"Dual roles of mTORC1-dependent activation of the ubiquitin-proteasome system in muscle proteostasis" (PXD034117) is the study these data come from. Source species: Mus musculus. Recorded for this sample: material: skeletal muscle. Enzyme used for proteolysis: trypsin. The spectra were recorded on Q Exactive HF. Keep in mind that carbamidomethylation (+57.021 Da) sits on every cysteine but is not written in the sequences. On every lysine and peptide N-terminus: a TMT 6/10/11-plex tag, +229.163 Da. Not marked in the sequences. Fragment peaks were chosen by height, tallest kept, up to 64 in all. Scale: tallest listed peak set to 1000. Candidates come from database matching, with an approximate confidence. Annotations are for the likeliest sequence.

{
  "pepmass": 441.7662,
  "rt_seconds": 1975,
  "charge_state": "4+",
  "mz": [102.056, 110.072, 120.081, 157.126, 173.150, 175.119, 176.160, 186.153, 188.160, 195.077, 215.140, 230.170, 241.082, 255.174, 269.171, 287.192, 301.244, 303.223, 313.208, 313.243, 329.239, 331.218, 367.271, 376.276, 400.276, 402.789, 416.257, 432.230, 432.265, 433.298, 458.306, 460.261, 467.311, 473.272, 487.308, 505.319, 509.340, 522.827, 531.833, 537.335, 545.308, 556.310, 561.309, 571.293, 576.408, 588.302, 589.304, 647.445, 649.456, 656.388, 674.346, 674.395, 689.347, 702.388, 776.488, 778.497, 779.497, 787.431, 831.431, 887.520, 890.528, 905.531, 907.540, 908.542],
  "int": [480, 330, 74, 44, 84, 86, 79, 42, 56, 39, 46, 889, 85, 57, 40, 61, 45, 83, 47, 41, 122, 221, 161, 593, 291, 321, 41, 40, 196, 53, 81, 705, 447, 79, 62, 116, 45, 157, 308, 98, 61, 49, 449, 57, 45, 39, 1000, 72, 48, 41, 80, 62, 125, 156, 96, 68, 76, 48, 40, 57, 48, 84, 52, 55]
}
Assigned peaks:
102.056: imm(E)
230.170: intact tag
303.223: a1
331.218: b1
367.271: y2(2+)
376.276: y1
402.789: y3(2+)
432.265: a2
458.306: y4-H2O(2+)
460.261: b2
467.311: y4(2+)
522.827: y5-H2O(2+)
531.833: y5(2+)
561.309: a3
571.293: b3-H2O
589.304: b3
674.395: a4
702.388: b4
831.431: b5
Ranking:
1. TEELEEAKK - high, 99%
PTMs: only the fixed ones
Matched intensity: 66%
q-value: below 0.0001
Precursor neutral mass: 1763.036 Da
Residues the ladder does not order: none